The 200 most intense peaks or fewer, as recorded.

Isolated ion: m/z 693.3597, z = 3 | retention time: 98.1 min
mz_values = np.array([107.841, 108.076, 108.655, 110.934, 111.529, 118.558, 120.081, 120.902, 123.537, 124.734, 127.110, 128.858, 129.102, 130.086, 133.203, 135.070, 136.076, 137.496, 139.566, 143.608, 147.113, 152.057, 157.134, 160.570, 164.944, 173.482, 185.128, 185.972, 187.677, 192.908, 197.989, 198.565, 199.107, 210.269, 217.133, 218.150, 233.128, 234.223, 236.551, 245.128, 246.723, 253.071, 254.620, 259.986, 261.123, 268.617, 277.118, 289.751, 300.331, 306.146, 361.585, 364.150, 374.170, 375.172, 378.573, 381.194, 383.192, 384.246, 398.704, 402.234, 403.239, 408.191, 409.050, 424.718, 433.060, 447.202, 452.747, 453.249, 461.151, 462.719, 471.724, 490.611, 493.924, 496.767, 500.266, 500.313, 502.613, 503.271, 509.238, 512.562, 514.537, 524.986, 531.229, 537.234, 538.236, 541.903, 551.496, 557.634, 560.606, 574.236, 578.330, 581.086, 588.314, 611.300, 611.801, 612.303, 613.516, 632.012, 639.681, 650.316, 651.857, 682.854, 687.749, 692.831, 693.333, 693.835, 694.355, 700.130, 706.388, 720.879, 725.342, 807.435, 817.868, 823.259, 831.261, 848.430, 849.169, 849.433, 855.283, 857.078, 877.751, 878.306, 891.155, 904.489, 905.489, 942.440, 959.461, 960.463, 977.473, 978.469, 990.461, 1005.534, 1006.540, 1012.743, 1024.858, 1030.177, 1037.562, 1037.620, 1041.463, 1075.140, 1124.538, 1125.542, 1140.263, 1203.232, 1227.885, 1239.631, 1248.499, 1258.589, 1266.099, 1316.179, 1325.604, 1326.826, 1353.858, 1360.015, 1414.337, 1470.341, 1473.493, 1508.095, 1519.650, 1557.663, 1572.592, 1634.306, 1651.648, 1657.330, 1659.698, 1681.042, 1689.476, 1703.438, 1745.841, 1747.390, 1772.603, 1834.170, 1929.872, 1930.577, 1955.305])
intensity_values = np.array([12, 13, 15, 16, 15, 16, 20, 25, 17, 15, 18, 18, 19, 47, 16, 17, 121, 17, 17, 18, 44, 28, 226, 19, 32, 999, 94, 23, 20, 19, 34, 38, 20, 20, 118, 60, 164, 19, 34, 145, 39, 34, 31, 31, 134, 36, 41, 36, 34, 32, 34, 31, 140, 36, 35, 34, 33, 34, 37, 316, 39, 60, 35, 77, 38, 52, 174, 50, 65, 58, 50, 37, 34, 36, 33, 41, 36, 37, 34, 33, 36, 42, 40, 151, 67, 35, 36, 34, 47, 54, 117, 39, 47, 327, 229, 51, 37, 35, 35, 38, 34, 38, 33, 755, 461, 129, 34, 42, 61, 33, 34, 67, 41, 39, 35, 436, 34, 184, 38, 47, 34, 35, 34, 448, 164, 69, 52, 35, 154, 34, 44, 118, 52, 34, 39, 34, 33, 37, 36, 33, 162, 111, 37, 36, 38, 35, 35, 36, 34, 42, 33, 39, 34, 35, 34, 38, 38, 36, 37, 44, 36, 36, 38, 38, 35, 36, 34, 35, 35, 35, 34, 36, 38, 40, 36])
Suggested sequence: ALSEEDITTITPTQGFNIK (good, 90%)
Modifications: none
Matched intensity: 16%
Protein: ADP-ribosylation factor-like protein 3 (ARL3, A8ISN6)
Protein's organism: Chlamydomonas reinhardtii
Precursor neutral mass: 2077.057 Da
Fragment matches:
imm. F 120.08
y1-H2O 129.10
y1-NH3 130.09
y1 147.11
a2 157.13
b2 185.13
b4-H2O 383.19
y8++ 452.75
y8++ M+1 453.25
y9++ 503.27
y5 578.33
y12-H2O++ 651.86
y6 706.39
y7 807.44
y8 904.49
y8 M+1 905.49
b9-H2O 942.44
y9 1005.53
y9 M+1 1006.54
Likely also present: YPFEPYWPSAK (2+), giving y2 218.15, b2 261.12, y4 402.23, b3 408.19, b4 537.23, y5 588.31, y7 848.43, y8 977.47, y9 1124.54

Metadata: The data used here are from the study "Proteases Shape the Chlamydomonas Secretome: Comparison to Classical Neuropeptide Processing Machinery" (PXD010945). Sample origin: Chlamydomonas reinhardtii. Sample conditions: material: soluble secretome of mating gametes; extract: SDS-PAGE gel slice, tryptic digest. Proteolytic enzyme: trypsin. Acquisition: HCD on Orbitrap Fusion.